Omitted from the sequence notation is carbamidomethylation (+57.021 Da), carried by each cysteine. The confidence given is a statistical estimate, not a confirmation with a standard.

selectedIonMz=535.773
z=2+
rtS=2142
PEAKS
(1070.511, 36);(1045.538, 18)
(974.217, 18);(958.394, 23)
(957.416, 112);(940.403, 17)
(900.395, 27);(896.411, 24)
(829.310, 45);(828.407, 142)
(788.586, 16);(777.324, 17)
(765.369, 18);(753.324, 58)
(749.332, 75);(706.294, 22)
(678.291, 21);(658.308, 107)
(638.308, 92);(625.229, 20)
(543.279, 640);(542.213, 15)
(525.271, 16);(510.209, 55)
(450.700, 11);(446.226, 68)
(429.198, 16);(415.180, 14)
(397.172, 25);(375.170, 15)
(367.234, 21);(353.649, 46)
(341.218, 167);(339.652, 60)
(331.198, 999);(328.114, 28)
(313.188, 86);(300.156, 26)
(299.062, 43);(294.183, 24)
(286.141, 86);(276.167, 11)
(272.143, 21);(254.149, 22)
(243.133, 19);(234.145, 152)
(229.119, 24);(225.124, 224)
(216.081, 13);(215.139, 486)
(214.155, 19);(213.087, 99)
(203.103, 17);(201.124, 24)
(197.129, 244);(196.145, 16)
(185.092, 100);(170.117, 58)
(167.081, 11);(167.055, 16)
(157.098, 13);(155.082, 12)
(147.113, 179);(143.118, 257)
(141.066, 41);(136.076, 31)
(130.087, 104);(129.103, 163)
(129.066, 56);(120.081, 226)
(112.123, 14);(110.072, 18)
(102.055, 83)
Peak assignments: 147.113 y1 +K, 234.145 y2 +S, 331.198 y3 +P, 446.226 y4 +D, 543.279 y5 +P, 272.143 y5++, 658.308 y6 +D, 828.407 y8 +GL, 243.133 b2 +EL, 300.156 b3 +G, 129.103 y1-H2O, 130.087 y1-NH3, 313.188 y3-H2O, 429.198 y4-NH3, 525.271 y5-H2O, 225.124 b2-H2O, 102.055 a1, 215.139 a2, 157.098 int. PS-CO, 167.081 int. PS-H2O, 185.092 int. PS, 201.124 int. LD-CO, 213.087 int. DP, 229.119 int. LD, 286.141 int. GLD, 328.114 int. DPD, 397.172 int. PDPS
Sequences that fit:
1) ELGLDPDPSK 99%
Elemental formula: C46H75N11O18
Intensity explained: 64%
Cleavages seen: 8 of 9
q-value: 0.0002
Measured neutral mass: 1069.531 Da
Order not shown by the fragments: E1-L2

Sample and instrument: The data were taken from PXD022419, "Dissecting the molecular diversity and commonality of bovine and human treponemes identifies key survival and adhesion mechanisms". The sample: organism: Treponema pedis; material: cell pellet. Cleavage enzyme: trypsin. Data were collected on Q Exactive.